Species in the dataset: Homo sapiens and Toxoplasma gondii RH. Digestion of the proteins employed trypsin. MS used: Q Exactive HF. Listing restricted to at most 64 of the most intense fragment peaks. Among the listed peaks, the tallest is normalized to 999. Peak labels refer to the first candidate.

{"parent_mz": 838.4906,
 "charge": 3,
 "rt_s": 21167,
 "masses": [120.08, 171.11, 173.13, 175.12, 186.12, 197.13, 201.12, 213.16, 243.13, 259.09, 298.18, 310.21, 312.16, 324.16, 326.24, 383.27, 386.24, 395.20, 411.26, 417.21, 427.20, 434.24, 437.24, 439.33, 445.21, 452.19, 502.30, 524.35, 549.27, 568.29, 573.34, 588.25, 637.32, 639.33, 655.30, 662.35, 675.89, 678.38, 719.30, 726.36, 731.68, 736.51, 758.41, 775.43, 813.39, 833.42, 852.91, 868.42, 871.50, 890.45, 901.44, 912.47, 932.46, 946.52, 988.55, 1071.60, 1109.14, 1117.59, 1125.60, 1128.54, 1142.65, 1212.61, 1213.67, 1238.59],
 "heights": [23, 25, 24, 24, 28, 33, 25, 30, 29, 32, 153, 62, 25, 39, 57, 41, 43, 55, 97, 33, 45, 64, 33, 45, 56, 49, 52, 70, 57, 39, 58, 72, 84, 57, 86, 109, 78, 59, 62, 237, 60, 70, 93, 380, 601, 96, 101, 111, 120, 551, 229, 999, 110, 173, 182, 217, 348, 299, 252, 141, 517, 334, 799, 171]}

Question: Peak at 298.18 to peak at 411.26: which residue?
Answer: Gap 113.08: leucine or isoleucine (L/I), residue mass 113.08.

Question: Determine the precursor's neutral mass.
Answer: In daltons, 2512.450, from (m/z − 1.00728) × 3.

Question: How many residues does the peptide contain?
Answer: 24 amino acid residues.

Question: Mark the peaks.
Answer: 502.30 y4, 573.34 y5 +A, 758.41 y7 +NA, 871.50 y8 +L, 1071.60 y10 +SL, 1142.65 y11 +A, 1213.67 y12 +A, 675.89 y13^2 +H, 298.18 b3 +TPV, 411.26 b4 +I, 524.35 b5 +L, 736.51 b7 +VL, 171.11 a2, 383.27 a4, 310.21 PVI internal, 326.24 VIL internal, 439.33 ILVL internal, 452.19 ADQH internal

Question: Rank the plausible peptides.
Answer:
1) TPVILVLLADQHAASLLNAAQQVK: 0.98

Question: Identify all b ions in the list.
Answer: b3, b4, b5 and b7.

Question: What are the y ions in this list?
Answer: y4, y5, y7, y8, y10, y11, y12 and y13.

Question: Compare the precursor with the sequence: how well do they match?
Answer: Referenced to the computed m/z of 838.4865, the error is +4.9 ppm.

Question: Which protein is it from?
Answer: glutamine--fructose-6-phosphate transaminase (isomerizing) (BN1205_024220, A0A0F7V0Q8, Toxoplasma gondii), residues 806 to 829.